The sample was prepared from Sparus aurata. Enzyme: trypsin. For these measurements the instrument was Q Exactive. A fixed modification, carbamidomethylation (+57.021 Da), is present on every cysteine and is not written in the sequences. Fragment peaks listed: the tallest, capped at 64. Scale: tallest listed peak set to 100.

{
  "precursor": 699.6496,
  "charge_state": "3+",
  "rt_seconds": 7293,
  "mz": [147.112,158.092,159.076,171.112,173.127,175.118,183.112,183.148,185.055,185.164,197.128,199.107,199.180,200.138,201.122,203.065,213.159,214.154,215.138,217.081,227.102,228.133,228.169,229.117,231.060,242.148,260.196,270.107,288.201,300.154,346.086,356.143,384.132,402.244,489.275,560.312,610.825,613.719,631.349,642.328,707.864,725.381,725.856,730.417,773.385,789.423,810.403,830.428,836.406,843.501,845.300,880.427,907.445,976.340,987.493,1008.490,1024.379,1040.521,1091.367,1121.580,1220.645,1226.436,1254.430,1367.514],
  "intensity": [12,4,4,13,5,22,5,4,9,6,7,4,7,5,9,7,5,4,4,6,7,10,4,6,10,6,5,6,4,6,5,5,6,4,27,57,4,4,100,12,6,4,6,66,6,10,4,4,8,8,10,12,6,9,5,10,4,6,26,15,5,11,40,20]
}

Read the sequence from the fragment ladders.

The 3+ precursor ion, m/z 699.6496, has neutral mass 2095.927 Da.

With water plus a proton (19.018) as the starting point, the y ladder from the C-terminus reads:
y1 175.118: +156.100 = R
y2 288.201: +113.083 = L/I
y3 402.244: +114.043 = N
y4 489.275: +87.031 = S
y5 560.312: +71.037 = A
y6 631.349: +71.037 = A
y7 730.417: +99.068 = V
y8 843.501: +113.084 = L/I
y10 1121.580: +278.079 = maybe D + Y, or M + M(+15.99); order not shown
Step from the last y ion to MH+: 975.35 = residues not identified by this step

With a proton (1.007) as the starting point, the b ladder from the N-terminus reads:
b2 231.060: +230.053 = a mass that would fit D + D
b3 346.086: +115.026 = D
b? 845.300: +499.214 = residues not identified by this step
b? 976.340: +131.040 = M
b? 1091.367: +115.027 = D
b? 1254.430: +163.063 = Y
b? 1367.514: +113.084 = L/I

From these steps alone: [230.053 Da]D[499.214 Da]MDYLVAASNLR. L stands for leucine or isoleucine, which have the same mass.

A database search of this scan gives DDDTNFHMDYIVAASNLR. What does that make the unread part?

DD weighs 230.054, for the gap of 230.053.
TNFH weighs 499.218, for the gap of 499.214.
Total: 2095.927 Da calculated, 2095.927 Da from the precursor.

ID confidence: 99%
Marked peaks: y1-NH3 = 158.092 | int(AS) = 159.076 | int(VA) = 171.112 | y1 = 175.118 | int(IV-CO) = 185.164 | int(NL-CO) = 200.138 | a2 = 203.065 | int(IV) = 213.159 | int(DT) = 217.081 | int(NL) = 228.133 | b2 = 231.060 | int(VAA) = 242.148 | y2 = 288.201 | b3 = 346.086 | int(HMD) = 384.132 | y3 = 402.244 | y4 = 489.275 | y5 = 560.312 | y6 = 631.349 | y7 = 730.417 | y8 = 843.501 | b7 = 845.300 | b8 = 976.340 | b9 = 1091.367 | y10 = 1121.580 | a10 = 1226.436 | b10 = 1254.430 | b11 = 1367.514